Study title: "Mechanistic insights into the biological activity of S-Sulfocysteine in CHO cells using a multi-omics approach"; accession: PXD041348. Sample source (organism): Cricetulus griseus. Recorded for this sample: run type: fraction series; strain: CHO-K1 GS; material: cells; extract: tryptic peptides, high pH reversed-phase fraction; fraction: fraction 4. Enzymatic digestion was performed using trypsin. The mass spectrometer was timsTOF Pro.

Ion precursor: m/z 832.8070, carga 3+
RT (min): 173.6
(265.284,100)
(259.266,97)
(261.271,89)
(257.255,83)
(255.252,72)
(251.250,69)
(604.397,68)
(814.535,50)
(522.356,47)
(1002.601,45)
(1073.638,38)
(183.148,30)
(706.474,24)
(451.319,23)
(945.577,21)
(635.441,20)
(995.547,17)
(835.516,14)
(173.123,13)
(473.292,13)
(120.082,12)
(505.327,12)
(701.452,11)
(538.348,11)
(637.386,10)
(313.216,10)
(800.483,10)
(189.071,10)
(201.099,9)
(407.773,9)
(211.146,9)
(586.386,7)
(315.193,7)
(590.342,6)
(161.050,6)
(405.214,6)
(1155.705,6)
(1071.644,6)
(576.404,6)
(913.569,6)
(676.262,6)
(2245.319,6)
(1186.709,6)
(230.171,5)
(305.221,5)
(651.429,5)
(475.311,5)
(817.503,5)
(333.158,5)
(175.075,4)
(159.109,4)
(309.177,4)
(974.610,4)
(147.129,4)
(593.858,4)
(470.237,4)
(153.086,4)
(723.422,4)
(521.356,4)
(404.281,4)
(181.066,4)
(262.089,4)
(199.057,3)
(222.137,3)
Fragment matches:
mz,ion
451.319,y1
522.356,y2
635.441,y3
706.474,y4
835.516,y5
995.547,y6
404.281,b1
505.327,b2
604.397,b3
701.452,b4
814.535,b5
945.577,b6
1002.601,b7
1073.638,b8
1186.709,b9
817.503,y5-H2O
586.386,b3-H2O
576.404,a3
Assignment: [TMTpro]-VTVPLMGAISDLC[Carbamidomethyl]EALAK[TMTpro]
Reliability: confident, 99%
Precursor error: +0.1 ppm; Bonds covered: 15 of 17; Precursor neutral mass: 2495.399 Da; Stretches of unproven order: S10-L12